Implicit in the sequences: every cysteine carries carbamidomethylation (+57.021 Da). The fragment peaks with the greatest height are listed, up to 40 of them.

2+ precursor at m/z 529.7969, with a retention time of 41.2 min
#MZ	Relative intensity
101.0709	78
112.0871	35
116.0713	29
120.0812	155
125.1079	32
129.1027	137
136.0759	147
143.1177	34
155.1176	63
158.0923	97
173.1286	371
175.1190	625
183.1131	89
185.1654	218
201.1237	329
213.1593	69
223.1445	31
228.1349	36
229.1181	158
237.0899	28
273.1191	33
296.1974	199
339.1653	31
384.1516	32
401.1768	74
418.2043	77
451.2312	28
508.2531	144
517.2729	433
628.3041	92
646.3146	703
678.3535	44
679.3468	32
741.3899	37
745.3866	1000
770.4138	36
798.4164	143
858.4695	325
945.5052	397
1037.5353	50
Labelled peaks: {"175.1190": "y1 +R", "418.2043": "y3 +QD", "517.2729": "y4 +V", "646.3146": "y5 +E", "745.3866": "y6 +V", "858.4695": "y7 +I", "945.5052": "y8 +S", "201.1237": "b2 +LS", "158.0923": "y1-NH3", "273.1191": "y2-NH3", "401.1768": "y3-NH3", "628.3041": "y5-H2O", "183.1131": "b2-H2O", "296.1974": "b3-H2O", "173.1286": "a2", "228.1349": "int. VQ", "229.1181": "int. VE", "101.0709": "imm. Q", "112.0871": "imm. R-NH3"}
Proposed peptide: LSIVEVQDR (almost certain, 99%)
Modified residues: none
Chemical formula: C45H79N13O16
Error: +2.3 ppm
Cleavages seen: 7 of 8
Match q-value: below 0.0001
Stretches of unproven order: Q7-D8
Likely co-fragmented peptide: VIRNEEGIAVGFER (3+), giving b2 213.1593, y3 451.2312, y4 508.2531, y6 678.3535, b6 741.3899, b7 798.4164

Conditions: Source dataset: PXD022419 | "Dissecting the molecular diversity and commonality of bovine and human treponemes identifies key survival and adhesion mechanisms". The sample: material: cell pellet. Digestion protease: trypsin. Instrument = Q Exactive.